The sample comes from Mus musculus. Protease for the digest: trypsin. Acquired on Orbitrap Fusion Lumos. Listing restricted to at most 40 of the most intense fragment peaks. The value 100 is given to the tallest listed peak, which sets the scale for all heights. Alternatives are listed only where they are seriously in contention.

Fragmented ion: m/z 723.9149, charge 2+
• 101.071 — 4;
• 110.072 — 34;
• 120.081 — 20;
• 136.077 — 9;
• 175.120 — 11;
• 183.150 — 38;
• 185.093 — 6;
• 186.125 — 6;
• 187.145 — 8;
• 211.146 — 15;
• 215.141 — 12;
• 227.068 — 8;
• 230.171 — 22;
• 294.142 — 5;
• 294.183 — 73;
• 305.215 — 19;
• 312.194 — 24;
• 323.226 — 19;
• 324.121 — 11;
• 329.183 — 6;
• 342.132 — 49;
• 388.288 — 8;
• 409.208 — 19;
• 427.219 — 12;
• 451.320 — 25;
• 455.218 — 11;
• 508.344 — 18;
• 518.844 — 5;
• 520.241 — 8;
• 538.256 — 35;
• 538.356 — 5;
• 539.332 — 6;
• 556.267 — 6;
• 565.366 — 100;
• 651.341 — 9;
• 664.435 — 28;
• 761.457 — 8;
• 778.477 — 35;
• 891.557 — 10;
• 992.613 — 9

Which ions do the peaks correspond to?
451.320: y1 +K[TMTpro]; 508.344: y2 +G; 565.366: y3 +G; 664.435: y4 +V; 778.477: y5 +N; 891.557: y6 +L; 992.613: y7 +T; 342.132: b3 +[Acetyl]-SDP; 455.218: b4 +I; 556.267: b5 +T; 761.457: y5-NH3; 227.068: b2-H2O; 324.121: b3-H2O; 538.256: b5-H2O; 651.341: b6-H2O; 427.219: a4; 183.150: internal PI-CO; 187.145: internal IT-CO; 211.146: internal PI; 215.141: internal IT; 294.183: internal PIT-H2O; 312.194: internal PIT; 329.183: internal TLN; 305.215: tag ion

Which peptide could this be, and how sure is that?
[Acetyl]-SDPITLNVGGK[TMTpro]
Confidence: 99%

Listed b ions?
b3, b4 and b5.

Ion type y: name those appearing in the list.
y1, y2, y3, y4, y5, y6 and y7.

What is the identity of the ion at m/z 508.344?
m/z 508.344 is y2: the last 2 residues (GK), charge 1+.